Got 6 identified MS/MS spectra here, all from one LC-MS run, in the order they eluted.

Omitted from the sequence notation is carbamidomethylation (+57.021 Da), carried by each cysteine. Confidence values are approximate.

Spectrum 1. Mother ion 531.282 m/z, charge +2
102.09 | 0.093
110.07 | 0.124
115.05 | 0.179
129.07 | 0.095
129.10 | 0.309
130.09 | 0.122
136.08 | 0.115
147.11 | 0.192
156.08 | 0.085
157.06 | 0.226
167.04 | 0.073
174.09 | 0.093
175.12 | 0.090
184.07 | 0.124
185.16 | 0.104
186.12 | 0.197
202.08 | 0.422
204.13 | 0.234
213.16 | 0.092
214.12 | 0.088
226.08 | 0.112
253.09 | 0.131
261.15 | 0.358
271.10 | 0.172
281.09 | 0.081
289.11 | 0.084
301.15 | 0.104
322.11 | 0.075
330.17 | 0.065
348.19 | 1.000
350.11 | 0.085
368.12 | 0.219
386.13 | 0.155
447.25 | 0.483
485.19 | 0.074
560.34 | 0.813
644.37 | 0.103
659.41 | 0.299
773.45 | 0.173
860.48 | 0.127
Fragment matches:
147.11 → y1
204.13 → y2
261.15 → y3
348.19 → y4
447.25 → y5
560.34 → y6
659.41 → y7
773.45 → y8
860.48 → y9
115.05 → b2
202.08 → b3
289.11 → b4
129.10 → y1-H2O
130.09 → y1-NH3
186.12 → y2-H2O
330.17 → y4-H2O
184.07 → b3-H2O
271.10 → b4-H2O
386.13 → b5-NH3
485.19 → b6-NH3
174.09 → a3
185.16 → int VL-CO
213.16 → int VL
214.12 → int NV
301.15 → int SNV
Assignment: GGSSNVLVSGGK
Probability: 99%

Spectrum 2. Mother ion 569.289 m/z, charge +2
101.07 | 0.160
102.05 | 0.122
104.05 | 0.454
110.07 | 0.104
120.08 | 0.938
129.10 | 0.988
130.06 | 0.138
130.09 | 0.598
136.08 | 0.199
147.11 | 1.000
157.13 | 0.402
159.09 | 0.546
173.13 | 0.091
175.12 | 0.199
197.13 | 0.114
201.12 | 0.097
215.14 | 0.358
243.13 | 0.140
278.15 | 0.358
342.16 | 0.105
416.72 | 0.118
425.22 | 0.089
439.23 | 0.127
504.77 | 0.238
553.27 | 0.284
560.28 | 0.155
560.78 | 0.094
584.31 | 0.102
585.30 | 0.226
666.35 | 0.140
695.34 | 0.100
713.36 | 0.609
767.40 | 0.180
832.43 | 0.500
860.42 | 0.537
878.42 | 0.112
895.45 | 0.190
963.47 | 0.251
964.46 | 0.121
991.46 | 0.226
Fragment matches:
147.11 → y1
278.15 → y2
425.22 → y3
504.77 → y8++
243.13 → b2
585.30 → b5
713.36 → b6
860.42 → b7
991.46 → b8
129.10 → y1-H2O
130.09 → y1-NH3
878.42 → y7-NH3
439.23 → b4-NH3
695.34 → b6-H2O
102.05 → a1
215.14 → a2
832.43 → a7
963.47 → a8
560.28 → parent-H2O++
560.78 → parent-NH3++
101.07 → Q immonium
104.05 → M immonium
120.08 → F immonium
Assignment: ELRGEQFMK
Probability: 99%

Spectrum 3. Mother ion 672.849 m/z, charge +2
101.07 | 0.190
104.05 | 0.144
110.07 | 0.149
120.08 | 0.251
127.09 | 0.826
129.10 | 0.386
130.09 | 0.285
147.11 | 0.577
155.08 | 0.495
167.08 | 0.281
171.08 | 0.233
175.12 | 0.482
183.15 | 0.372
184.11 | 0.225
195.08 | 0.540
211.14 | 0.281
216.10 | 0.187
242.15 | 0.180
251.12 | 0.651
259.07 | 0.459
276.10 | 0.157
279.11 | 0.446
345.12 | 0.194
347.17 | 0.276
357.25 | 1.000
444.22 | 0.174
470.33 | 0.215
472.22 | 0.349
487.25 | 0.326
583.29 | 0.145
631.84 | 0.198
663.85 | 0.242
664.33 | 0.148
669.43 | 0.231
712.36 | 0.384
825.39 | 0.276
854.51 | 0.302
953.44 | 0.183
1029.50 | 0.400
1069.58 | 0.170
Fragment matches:
147.11 → y1
357.25 → y3
470.33 → y4
669.43 → y6
854.51 → y8
276.10 → b2
129.10 → y1-H2O
130.09 → y1-NH3
259.07 → b2-NH3
345.12 → b3-H2O
101.07 → a1
663.85 → parent-H2O++
664.33 → parent-NH3++
104.05 → M immonium
Assignment: QM[+15.9949]SQGQAQLPIK
Probability: 99%

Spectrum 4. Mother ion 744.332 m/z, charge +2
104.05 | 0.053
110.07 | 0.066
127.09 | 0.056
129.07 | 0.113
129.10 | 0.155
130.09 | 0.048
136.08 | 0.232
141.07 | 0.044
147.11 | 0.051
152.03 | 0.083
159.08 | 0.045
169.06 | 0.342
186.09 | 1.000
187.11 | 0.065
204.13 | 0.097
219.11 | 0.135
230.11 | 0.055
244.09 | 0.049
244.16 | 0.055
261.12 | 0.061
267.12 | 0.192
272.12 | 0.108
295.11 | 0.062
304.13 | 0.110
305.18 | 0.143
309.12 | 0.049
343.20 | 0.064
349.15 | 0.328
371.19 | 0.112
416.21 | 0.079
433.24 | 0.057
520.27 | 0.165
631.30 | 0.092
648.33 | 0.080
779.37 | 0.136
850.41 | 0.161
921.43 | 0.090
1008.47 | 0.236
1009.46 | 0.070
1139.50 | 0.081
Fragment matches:
147.11 → y1
204.13 → y2
305.18 → y3
433.24 → y4
520.27 → y5
648.33 → y6
779.37 → y7
850.41 → y8
1008.47 → y10
186.09 → b2
349.15 → b3
129.10 → y1-H2O
130.09 → y1-NH3
187.11 → y2-NH3
416.21 → y4-NH3
631.30 → y6-NH3
169.06 → b2-NH3
141.07 → int SA-H2O
159.08 → int SA
230.11 → int QT
267.12 → int YM-CO
295.11 → int YM
104.05 → M immonium
136.08 → Y immonium
Assignment: GQYMSAAMQSQTGK
Probability: 99%

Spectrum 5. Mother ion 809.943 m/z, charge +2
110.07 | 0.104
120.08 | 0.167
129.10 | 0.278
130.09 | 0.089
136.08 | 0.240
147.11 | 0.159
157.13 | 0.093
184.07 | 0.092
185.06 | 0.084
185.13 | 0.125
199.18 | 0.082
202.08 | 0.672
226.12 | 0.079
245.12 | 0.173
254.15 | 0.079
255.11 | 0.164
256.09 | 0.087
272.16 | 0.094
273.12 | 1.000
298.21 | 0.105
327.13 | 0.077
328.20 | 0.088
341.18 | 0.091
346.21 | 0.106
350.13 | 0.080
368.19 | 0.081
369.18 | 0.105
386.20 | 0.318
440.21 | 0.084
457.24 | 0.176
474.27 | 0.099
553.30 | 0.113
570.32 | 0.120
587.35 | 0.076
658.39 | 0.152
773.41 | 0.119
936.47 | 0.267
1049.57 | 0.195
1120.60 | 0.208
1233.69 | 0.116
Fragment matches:
147.11 → y1
346.21 → y3
474.27 → y4
587.35 → y5
658.39 → y6
773.41 → y7
936.47 → y8
1049.57 → y9
1120.60 → y10
1233.69 → y11
202.08 → b2
273.12 → b3
386.20 → b4
570.32 → b6
129.10 → y1-H2O
130.09 → y1-NH3
328.20 → y3-H2O
457.24 → y4-NH3
184.07 → b2-H2O
185.06 → b2-NH3
255.11 → b3-H2O
256.09 → b3-NH3
368.19 → b4-H2O
369.18 → b4-NH3
553.30 → b6-NH3
245.12 → a3
157.13 → int AL-CO
185.13 → int AL
254.15 → int SAL-H2O
272.16 → int SAL
298.21 → int ALL
350.13 → int YDA
136.08 → Y immonium
Assignment: NSALLAIYDALQQAK
Probability: 99%

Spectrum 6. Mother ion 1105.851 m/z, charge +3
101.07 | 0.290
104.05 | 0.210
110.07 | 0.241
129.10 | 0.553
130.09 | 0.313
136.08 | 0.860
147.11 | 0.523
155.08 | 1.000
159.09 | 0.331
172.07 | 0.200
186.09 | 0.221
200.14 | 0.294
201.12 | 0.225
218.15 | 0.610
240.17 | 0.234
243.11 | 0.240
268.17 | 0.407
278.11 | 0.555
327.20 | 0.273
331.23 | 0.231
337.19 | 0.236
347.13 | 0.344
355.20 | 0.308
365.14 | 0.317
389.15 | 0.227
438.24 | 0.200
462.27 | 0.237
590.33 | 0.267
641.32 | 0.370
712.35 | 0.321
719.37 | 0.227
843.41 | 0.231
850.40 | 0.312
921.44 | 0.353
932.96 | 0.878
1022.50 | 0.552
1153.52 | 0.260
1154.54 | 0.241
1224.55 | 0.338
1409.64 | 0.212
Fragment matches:
147.11 → y1
218.15 → y2
331.23 → y3
462.27 → y4
590.33 → y5
719.37 → y6
850.40 → y7
921.44 → y8
1022.50 → y9
1153.52 → y10
1409.64 → y13
932.96 → y18++
278.11 → b2
365.14 → b3
129.10 → y1-H2O
130.09 → y1-NH3
200.14 → y2-H2O
201.12 → y2-NH3
347.13 → b3-H2O
155.08 → int PG
172.07 → int GN
186.09 → int QG
243.11 → int GNA
268.17 → int PGL
355.20 → int PGLS
389.15 → int MEQ
101.07 → Q immonium
104.05 → M immonium
136.08 → Y immonium
Assignment: YNSLSSMNLQGNAAPGLSTGQAMTAMEQMIAK
Probability: 90%

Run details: The proteins had been digested by trypsin. MS/MS on Q Exactive, fragmentation by HCD.